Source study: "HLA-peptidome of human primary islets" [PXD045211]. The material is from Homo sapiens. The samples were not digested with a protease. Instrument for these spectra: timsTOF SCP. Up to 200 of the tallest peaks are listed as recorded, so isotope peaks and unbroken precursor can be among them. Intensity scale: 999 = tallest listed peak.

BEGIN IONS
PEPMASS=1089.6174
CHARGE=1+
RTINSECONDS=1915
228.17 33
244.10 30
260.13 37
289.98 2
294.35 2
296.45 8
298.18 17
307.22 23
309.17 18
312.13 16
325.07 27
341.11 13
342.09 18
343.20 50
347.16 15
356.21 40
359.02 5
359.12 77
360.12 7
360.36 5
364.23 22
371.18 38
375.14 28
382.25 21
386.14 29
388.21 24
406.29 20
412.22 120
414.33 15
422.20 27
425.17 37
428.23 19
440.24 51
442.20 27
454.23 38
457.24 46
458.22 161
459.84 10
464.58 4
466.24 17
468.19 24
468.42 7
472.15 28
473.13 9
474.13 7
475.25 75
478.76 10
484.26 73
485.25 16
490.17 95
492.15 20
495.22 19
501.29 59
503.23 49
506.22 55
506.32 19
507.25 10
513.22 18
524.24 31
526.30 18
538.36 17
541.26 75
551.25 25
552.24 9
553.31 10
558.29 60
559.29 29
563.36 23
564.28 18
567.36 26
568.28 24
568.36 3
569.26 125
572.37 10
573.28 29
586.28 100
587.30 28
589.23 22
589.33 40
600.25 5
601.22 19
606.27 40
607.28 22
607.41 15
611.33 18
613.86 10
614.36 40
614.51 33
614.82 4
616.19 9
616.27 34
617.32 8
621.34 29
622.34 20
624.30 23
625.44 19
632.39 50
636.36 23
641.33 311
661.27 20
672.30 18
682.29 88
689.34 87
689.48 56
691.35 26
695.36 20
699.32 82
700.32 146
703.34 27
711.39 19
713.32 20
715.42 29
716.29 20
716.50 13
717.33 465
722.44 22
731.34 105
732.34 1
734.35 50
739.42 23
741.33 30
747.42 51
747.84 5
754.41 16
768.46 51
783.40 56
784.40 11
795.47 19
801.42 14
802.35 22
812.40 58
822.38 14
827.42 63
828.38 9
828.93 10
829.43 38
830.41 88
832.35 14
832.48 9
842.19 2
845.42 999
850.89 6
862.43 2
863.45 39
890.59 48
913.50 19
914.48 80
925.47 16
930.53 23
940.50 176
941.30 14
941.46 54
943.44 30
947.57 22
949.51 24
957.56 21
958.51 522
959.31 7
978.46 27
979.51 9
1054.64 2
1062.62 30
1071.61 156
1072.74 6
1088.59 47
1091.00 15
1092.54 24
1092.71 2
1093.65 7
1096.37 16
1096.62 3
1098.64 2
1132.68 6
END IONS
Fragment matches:
632.39 → y5
747.42 → y6 +D
862.43 → y7 +D
228.17 → b2 +KV
343.20 → b3 +D
458.22 → b4 +D
586.28 → b5 +Q
717.33 → b6 +M
845.42 → b7 +K
958.51 → b8 +L
568.28 → b5-H2O
569.26 → b5-NH3
699.32 → b6-H2O
700.32 → b6-NH3
827.42 → b7-H2O
828.38 → b7-NH3
940.50 → b8-H2O
941.46 → b8-NH3
558.29 → a5
689.34 → a6
930.53 → a8
1071.61 → prec-H2O
244.10 → internal DQ
359.12 → internal DDQ
375.14 → internal DQM
388.21 → internal QMK
490.17 → internal DDQM
501.29 → internal QMKL
503.23 → internal DQMK
559.29 → a5 isotope
Proposed sequence: KVDDQMKLL - high, 99%
Modifications: none | Monoisotopic mass: 1088.5900 Da | Share of listed intensity explained: 50% | Backbone bonds with an ion: 7 of 8 | Neutral mass: 1088.610 Da | Residues the ladder does not order: K1-V2